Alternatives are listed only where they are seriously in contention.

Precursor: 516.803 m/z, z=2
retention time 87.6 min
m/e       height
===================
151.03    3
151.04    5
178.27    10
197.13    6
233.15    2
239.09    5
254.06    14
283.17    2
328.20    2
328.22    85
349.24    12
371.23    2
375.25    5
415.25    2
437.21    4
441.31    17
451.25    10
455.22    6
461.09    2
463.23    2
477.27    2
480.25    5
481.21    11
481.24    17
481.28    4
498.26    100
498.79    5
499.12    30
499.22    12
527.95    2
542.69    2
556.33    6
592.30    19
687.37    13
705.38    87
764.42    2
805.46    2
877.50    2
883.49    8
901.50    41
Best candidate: VYTLDIPVL
How sure: very strong
PTMs: none
Formula: C50H81N9O14
Calculated mass: 1031.5903 Da
Explained intensity: 50%
Identified fragments: int(PV) at 197.13 | y3 at 328.22 | y4 at 441.31 | b4 at 477.27 | y5 at 556.33 | b5 at 592.30 | b6-H2O at 687.37 | b6 at 705.38 | b8-H2O at 883.49 | b8 at 901.50

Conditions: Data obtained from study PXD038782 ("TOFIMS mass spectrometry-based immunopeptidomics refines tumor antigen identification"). The sample was taken from Homo sapiens. Sample conditions: extract: HLA ligand immunoaffinity purification; method: Orbitrap Fusion Lumos DDA. The analysis was done without digesting the sample with a protease. How were the ions fragmented? By CID.